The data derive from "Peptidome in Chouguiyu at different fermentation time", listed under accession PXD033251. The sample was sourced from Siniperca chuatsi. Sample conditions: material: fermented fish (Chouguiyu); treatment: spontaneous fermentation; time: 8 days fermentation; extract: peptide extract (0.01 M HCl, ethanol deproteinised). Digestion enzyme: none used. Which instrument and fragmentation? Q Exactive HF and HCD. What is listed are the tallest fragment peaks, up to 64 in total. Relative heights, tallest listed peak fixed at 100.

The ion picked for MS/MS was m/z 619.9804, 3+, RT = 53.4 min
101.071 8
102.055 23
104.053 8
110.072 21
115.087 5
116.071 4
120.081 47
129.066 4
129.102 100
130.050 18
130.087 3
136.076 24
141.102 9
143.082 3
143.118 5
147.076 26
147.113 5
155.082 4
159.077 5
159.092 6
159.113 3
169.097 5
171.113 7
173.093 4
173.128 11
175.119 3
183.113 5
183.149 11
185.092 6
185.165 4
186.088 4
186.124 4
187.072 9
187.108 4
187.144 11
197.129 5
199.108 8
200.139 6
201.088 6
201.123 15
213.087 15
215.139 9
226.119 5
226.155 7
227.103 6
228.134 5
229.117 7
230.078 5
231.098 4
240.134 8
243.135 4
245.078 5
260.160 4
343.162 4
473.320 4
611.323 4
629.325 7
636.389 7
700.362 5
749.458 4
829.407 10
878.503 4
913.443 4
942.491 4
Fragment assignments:
y1 +Q: 147.08
y2 +L: 260.16
b6: 629.33
b7 +A: 700.36
b8 +E: 829.41
b9 +L: 942.49
y1-H2O: 129.07
y1-NH3: 130.05
y2-NH3: 243.14
b2-NH3: 240.13
b2-H2O++: 120.08
internal-IDN: 343.16
imm(Q): 101.07
imm(E): 102.06
Peptide call: KQADSVAELGEQIDNLQ
Posterior probability: 90%
Formula: C77H128N22O31; Calculated mass: 1856.9116 Da; Mass error: +4.2 ppm; Share of listed intensity explained: 28%; Bond coverage: 6 of 16; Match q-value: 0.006; Residues the ladder does not order: K1-V6, G10-N15